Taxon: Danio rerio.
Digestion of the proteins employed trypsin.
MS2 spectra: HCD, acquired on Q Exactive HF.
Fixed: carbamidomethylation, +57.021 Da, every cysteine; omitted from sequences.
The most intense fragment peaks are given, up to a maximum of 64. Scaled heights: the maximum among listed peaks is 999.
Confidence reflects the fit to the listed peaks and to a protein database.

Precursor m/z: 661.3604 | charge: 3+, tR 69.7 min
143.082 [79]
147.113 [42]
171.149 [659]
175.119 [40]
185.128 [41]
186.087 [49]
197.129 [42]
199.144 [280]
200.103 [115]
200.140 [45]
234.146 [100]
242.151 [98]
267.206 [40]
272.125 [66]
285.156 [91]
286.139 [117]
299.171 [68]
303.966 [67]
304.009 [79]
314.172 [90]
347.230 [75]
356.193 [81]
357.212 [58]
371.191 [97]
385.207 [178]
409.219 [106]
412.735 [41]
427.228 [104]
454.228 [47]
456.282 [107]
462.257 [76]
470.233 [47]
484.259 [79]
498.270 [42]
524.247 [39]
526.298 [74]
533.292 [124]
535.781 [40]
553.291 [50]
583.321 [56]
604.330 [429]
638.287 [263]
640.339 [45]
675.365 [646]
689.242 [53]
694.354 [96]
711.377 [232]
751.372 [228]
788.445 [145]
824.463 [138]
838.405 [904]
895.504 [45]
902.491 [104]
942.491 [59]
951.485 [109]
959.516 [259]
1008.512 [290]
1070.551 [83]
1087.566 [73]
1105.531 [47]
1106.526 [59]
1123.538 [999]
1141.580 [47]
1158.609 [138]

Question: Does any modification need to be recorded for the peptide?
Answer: None to report.

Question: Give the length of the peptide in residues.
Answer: The peptide has 21 residues.

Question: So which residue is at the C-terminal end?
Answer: Lysine, written K.

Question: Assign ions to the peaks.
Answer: 147.11 y1, 234.15 y2, 347.23 y3, 462.26 y4, 533.29 y5, 604.33 y6, 675.37 y7, 788.45 y8, 902.49 y9, 959.52 y10, 1087.57 y11, 1158.61 y12, 143.08 b2, 242.15 b3, 299.17 b4, 427.23 b5, 526.30 b6, 640.34 b7, 711.38 b8, 824.46 b9, 895.50 b10, 942.49 y10-17, 1070.55 y11-17, 535.78 y11-17^2, 1141.58 y12-17, 409.22 b5-18, 694.35 b8-17, 285.16 internal-VGQ, 356.19 internal-AVGQ

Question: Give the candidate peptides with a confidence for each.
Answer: AAVGQVNAIAQGNLAAADLSK (0.99)
Likely also present: VVDGLSINDFSR (2+, m/z 661.34): 175.12 y1, 199.14 b2, 314.17 b3, 371.19 b4, 524.25 y4, 638.29 y5, 751.37 y6, 838.41 y7, 951.49 y8, 1008.51 y9, 1123.54 y10